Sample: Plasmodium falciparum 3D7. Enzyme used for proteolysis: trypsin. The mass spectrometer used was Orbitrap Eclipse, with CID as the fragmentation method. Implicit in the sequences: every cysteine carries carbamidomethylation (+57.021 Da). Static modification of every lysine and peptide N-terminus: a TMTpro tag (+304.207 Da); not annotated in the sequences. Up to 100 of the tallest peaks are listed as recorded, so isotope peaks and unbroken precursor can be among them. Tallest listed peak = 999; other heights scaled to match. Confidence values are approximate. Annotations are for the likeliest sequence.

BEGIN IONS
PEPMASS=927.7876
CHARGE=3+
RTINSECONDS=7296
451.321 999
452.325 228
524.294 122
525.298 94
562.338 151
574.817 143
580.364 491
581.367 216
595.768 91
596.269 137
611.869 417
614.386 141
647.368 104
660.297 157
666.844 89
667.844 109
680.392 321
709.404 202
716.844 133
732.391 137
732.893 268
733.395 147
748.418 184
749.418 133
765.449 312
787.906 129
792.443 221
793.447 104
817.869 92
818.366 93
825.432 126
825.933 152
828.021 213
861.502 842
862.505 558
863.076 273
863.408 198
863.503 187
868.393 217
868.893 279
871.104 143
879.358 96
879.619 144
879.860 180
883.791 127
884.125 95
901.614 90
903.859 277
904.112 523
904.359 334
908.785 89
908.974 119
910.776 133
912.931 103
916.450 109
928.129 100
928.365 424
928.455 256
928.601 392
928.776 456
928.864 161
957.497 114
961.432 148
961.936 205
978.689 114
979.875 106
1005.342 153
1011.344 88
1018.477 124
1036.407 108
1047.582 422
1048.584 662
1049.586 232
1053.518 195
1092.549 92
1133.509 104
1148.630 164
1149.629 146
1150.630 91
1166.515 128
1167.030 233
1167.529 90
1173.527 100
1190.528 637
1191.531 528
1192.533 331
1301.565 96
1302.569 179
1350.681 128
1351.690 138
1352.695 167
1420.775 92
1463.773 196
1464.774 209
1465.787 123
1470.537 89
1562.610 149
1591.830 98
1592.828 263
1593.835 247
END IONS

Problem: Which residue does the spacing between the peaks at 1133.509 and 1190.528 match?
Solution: Difference 57.019, in line with glycine (G) (residue mass 57.021).

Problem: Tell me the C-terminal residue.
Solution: Lysine, symbol K.

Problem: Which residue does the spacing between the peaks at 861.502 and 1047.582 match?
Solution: The gap equals 186.080 and corresponds to tryptophan (W), which has a residue mass of 186.079.

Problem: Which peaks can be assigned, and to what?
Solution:
mz,ion
451.321,y1
452.325,y1 iso1
580.364,y2
581.367,y2 iso1
595.768,y7^2
647.368,b3
709.404,y3
748.418,b4
749.418,b4 iso1
792.443,y4-H3PO4
793.447,y4-H3PO4 iso1
861.502,b5
862.505,b5 iso1
863.503,b5 iso2
1018.477,y5
1047.582,b6
1092.549,y7-H3PO4
1133.509,y6
1148.630,b7
1149.629,b7 iso1
1150.630,b7 iso2
1190.528,y7
1191.531,y7 iso1
1192.533,y7 iso2
1301.565,y8-NH3
1350.681,b9
1351.690,b9 iso1
1352.695,b9 iso2
1463.773,b10
1464.774,b10 iso1
1465.787,b10 iso2
1591.830,b11

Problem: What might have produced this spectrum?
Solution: DNLTLWTSDLQGDQT[+79.9663]EEK
Estimated probability: 99%
Not ruled out: -